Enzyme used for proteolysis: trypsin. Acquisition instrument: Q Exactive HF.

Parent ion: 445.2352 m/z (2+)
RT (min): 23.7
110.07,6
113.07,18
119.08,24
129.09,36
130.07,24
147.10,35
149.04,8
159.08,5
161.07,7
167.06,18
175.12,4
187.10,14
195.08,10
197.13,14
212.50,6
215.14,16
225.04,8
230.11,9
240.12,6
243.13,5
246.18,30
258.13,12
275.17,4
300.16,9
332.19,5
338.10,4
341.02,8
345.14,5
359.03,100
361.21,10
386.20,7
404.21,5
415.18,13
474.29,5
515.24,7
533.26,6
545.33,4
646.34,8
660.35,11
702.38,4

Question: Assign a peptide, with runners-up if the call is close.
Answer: TQDAIDVK
How sure: confident
Alternative assignments: none

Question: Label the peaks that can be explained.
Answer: 246.18 -> y_2; 361.21 -> y_3; 474.29 -> y_4; 545.33 -> y_5; 660.35 -> y_6; 230.11 -> b_2; 345.14 -> b_3; 386.20 -> y_7-NH3(2+)

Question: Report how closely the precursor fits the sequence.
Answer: m/z (calc) = 445.2349; error = +0.7 ppm.